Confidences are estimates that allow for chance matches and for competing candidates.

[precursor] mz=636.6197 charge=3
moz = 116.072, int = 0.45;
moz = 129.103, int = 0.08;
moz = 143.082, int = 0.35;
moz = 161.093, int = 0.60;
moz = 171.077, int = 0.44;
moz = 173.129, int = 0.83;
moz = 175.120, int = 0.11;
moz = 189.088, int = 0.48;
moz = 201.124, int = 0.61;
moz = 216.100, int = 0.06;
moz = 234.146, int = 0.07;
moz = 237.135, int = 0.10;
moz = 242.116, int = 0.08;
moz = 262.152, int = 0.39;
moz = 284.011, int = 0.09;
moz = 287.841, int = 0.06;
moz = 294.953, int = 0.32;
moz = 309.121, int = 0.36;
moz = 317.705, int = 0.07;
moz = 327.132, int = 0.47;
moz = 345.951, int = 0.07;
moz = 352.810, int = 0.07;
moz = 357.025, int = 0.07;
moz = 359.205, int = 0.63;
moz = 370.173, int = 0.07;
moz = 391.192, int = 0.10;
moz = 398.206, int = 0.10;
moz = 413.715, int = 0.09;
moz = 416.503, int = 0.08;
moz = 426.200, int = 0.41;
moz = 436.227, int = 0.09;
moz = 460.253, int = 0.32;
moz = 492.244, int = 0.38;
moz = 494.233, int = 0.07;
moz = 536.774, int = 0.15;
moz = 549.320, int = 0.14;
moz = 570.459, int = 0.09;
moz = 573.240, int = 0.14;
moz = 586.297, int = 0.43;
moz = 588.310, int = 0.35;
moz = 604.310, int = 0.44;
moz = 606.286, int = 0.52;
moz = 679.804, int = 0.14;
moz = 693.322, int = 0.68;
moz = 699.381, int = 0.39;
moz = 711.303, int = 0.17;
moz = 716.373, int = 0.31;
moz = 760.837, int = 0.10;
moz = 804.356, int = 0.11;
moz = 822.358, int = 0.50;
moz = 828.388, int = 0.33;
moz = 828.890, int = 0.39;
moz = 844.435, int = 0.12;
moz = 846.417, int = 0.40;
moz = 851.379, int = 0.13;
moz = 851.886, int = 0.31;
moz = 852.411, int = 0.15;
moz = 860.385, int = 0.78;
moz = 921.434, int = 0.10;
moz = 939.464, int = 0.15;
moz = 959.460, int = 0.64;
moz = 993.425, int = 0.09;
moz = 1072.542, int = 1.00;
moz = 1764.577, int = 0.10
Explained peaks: 175.120 [y1] | 262.152 [y2] | 391.192 [y3] | 492.244 [y4] | 606.286 [y5] | 693.322 [y6] | 822.358 [y7] | 711.303 [y12^2] | 760.837 [y13^2] | 860.385 [y15^2] | 189.088 [b2] | 939.464 [b9] | 804.356 [y7-18] | 828.388 [y15-64^2] | 851.379 [y15-18^2] | 171.077 [b2-18] | 242.116 [b3-18] | 370.173 [b4-18] | 921.434 [b9-18] | 161.093 [a2] | 828.890 [y15-64^2 13C]
Peptide: STAQVHLDSM(ox)ESNTESR (very high)
Mods: oxidation on M10
Chemical formula: C74H122N24O33S
Calculated mass: 1906.8327 Da
Mass error: +2.4 ppm
Share of listed intensity explained: 37%
Taxon: Homo sapiens
Order not shown by the fragments: S1-T2, A3-Q4, H6-S9

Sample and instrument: The sample was sourced from Homo sapiens. Enzymatic digestion was performed using trypsin. The spectra were recorded with HCD fragmentation.